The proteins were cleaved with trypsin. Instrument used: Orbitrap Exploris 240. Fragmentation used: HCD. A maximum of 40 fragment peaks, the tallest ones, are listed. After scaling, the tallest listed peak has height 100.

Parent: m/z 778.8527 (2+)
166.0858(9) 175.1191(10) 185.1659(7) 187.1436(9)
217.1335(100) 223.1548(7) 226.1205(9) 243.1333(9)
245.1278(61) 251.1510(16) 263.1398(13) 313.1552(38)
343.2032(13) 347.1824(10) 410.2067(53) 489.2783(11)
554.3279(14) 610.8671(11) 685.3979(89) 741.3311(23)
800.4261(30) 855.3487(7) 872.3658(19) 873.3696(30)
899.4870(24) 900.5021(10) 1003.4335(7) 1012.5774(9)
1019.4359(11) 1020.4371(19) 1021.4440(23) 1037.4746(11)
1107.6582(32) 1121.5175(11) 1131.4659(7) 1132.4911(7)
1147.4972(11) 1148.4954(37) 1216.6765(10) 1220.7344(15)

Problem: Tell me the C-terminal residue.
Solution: It is phenylalanine (F).

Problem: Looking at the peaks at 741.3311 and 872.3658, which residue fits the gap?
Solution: gap=131.0347; residue=methionine (M); residue mass=131.0405

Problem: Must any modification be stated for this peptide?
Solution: None to report.

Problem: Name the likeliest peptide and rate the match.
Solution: HLNFNDMFQPFF - very strong

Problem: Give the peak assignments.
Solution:
  166.0858 y1
  223.1548 a2
  251.1510 b2
  313.1552 y2
  347.1824 b3-H2O
  410.2067 y3
  741.3311 b6
  855.3487 b7-NH3
  872.3658 b7
  1019.4359 b8
  1147.4972 b9

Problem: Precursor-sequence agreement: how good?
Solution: That is an error of -0.6 ppm, since the calculated m/z is 778.8532.

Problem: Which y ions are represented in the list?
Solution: y1, y2 and y3.

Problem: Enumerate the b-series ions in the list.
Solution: b2, b6, b7, b8 and b9.